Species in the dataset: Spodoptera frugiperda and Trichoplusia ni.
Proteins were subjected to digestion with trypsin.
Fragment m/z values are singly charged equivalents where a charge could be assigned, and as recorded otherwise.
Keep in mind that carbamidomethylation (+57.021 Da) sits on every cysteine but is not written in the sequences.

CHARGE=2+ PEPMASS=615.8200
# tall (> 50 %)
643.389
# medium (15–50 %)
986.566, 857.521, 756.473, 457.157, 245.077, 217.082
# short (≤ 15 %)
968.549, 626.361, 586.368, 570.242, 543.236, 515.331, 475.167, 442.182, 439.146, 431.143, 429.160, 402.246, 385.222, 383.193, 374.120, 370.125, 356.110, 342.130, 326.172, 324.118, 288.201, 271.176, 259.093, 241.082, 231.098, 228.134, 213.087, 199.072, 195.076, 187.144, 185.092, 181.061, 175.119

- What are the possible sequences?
  1) DEETLGALNIR: 0.99

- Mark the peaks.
  643.389 [y6] | 756.473 [y7] | 857.521 [y8] | 245.077 [b2] | 217.082 [a2] | 986.566 [y9] | 457.157 [b4-H2O] | 515.331 [y4] | 586.368 [y5] | 374.120 [b3] | 475.167 [b4] | 402.246 [y3] | 175.119 [y1] | 213.087 [ET-H2O internal] | 968.549 [y9-H2O] | 231.098 [ET internal] | 288.201 [y2] | 356.110 [b3-H2O] | 570.242 [b5-H2O] | 259.093 [EE internal] | 241.082 [EE-H2O internal] | 626.361 [y6-NH3] | 385.222 [y3-NH3] | 228.134 [LN internal] | 271.176 [y2-NH3]

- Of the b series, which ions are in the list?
  b2, b3 and b4.